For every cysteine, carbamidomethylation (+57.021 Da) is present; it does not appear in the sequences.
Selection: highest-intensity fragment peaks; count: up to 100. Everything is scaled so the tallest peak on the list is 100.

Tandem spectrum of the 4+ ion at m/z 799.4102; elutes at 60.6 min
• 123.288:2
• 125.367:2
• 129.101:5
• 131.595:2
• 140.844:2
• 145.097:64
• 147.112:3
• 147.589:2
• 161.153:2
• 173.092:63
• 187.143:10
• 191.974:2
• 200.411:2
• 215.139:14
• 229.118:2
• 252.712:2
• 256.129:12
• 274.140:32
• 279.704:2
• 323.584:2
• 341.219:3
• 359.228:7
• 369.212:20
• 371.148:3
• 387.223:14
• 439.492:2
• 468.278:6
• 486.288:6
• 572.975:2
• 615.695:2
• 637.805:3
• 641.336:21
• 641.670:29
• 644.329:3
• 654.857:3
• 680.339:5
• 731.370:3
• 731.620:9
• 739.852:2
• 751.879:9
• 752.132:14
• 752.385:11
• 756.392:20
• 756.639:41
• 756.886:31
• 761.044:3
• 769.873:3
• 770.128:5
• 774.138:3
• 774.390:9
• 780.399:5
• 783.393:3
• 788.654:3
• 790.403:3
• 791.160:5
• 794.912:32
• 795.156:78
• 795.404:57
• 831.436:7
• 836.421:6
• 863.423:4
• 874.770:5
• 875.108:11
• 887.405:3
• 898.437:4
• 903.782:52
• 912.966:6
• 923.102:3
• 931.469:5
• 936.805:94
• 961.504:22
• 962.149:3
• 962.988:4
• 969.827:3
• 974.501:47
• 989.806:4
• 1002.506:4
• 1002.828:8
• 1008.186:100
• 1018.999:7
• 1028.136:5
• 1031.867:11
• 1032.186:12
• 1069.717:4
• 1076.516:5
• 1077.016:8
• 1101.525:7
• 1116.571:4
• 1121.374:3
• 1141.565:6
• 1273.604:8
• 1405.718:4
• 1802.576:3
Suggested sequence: TATIVSDNLKDDPYIFRPIAHMSESVFK
Chance of being right: 90%
Other contenders: n/a
Modified residues: none
Share of listed intensity explained: 81%
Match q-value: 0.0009
Taxon: Schizosaccharomyces pombe
Measured neutral mass: 3193.612 Da
Order not shown by the fragments: N8-K10, I15-F27
Peak identities: 129.101 is y1-H2O+; 145.097 is a2+; 147.112 is y1+; 173.092 is b2+; 187.143 is internal TI-CO; 215.139 is internal TI; 256.129 is b3-H2O+; 274.140 is b3+; 359.228 is a4+; 369.212 is b4-H2O+; 387.223 is b4+; 468.278 is b5-H2O+; 486.288 is b5+; 641.336 is y16+++; 641.670 is y16+++ M+1; 756.392 is y26++++; 756.639 is y26++++ M+1; 756.886 is y26++++ M+2; 794.912 is prec-H2O++++; 795.156 is prec-NH3++++; 795.404 is prec-NH3++++ M+1; 831.436 is y14++; 836.421 is y21+++; 874.770 is y22+++; 875.108 is y22+++ M+1; 898.437 is b9-NH3+; 903.782 is y23+++; 912.966 is y15++; 936.805 is y24+++; 961.504 is y16++; 974.501 is y25+++; 1008.186 is y26+++; 1018.999 is y17++; 1031.867 is y27+++; 1076.516 is y18++; 1077.016 is y18++ M+1; 1141.565 is b11-NH3+; 1273.604 is b12+

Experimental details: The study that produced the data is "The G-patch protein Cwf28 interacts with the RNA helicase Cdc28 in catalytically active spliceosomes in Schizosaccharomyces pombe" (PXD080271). Sample species: Schizosaccharomyces pombe. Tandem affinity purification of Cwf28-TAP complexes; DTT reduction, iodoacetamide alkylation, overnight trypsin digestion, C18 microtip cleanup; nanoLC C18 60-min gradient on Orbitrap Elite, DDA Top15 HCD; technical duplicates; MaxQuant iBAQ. Experimental condition: strain: h- cwf28-TAP::KanMX4; genotype: Cwf28 C-terminally TAP-tagged; material: tandem affinity purification eluate from cells; treatment: bait: Cwf28-TAP; medium: YE + 5S, 32 °C; extract: tandem affinity purification, tryptic digest. The protein sample was treated with trypsin for digestion. Mass spectrometer: LTQ Orbitrap Elite. Fragmentation method: HCD.